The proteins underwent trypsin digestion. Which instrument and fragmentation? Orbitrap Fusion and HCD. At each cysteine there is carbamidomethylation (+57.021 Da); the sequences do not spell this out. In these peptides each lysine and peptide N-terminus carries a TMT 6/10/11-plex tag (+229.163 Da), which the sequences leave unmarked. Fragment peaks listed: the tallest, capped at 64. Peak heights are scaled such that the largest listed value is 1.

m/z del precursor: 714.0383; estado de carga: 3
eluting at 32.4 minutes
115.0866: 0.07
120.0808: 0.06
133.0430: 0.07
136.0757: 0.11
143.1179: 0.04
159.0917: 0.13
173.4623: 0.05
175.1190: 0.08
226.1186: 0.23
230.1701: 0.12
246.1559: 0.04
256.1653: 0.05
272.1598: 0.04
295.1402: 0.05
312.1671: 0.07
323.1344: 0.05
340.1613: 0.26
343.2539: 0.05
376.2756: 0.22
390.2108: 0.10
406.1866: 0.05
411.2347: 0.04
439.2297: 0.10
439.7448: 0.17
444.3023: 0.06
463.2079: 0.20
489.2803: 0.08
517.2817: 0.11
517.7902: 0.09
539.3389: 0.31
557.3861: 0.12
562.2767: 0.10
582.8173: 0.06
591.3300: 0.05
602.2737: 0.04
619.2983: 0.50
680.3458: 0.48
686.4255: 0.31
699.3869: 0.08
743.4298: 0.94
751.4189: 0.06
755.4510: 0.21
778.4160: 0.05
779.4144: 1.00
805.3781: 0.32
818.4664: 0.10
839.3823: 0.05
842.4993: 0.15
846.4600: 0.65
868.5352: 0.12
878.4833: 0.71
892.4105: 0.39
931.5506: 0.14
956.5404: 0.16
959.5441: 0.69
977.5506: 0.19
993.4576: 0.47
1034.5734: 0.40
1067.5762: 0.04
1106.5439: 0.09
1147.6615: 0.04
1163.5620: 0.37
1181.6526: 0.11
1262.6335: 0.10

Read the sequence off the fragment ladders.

The neutral mass is 2139.093 Da for the 3+ precursor at m/z 714.0383.

y ladder as read from the C-terminus, with water plus a proton (19.018) as the base:
y1 175.1190: +156.1012 = R
y2 246.1559: +71.0369 = A
y3 406.1866: +160.0307 = C(+57.02)
y4 463.2079: +57.0213 = G
y5 562.2767: +99.0688 = V
y6 619.2983: +57.0216 = G
y7 805.3781: +186.0798 = W
y8 892.4105: +87.0324 = S
y9 993.4576: +101.0471 = T
y10 1106.5439: +113.0863 = L/I
y11 1163.5620: +57.0181 = G
y12 1262.6335: +99.0715 = V
From the last y ion to the intact peptide (MH+): 877.47 = an unassigned stretch

b series, N-terminal residue first, counted from a proton (1.007):
b? 517.2817: +516.2744 = possibly T + W, after taking off the terminal +229.16
b? 680.3458: +163.0641 = Y
b? 779.4144: +99.0686 = V
b? 878.4833: +99.0689 = V
b? 977.5506: +99.0673 = V
b? 1034.5734: +57.0228 = G
b? 1147.6615: +113.0881 = L/I

These singly charged ions give only part of the sequence: <516.2744>YVVVGLTSWGVGCAR. Each L may be isoleucine.

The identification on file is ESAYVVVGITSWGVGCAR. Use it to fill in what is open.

- [TMT6plex]-ESA: calculated 516.275, observed 516.2744
The peptide's calculated mass is 2139.099 Da.

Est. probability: 99%
Assigned peaks:
* 175.1190 = y1+ +R
* 246.1559 = y2+ +A
* 406.1866 = y3+ +C
* 463.2079 = y4+ +G
* 562.2767 = y5+ +V
* 619.2983 = y6+ +G
* 805.3781 = y7+ +W
* 892.4105 = y8+ +S
* 993.4576 = y9+ +T
* 1106.5439 = y10+ +I
* 1163.5620 = y11+ +G
* 1262.6335 = y12+ +V
* 517.2817 = b3+ +ESA
* 680.3458 = b4+ +Y
* 779.4144 = b5+ +V
* 878.4833 = b6+ +V
* 977.5506 = b7+ +V
* 1034.5734 = b8+ +G
* 1147.6615 = b9+ +I
* 602.2737 = y6-NH3+
* 959.5441 = b7-H2O+
* 751.4189 = a5+
* 256.1653 = VVG internal
* 272.1598 = GIT internal
* 133.0430 = immonium C(cam)
* 136.0757 = immonium Y
* 159.0917 = immonium W
* 230.1701 = intact tag
Probable co-eluting peptide: ITLECLPQNVGFYK, 3+, precursor 714.07. Ions: y1+ 376.2756, b2+ 444.3023, y2+ 539.3389, b3+ 557.3861, b4+ 686.4255, y4+ 743.4298, y5+ 842.4993, b5+ 846.4600, y6+ 956.5404, y8+ 1181.6526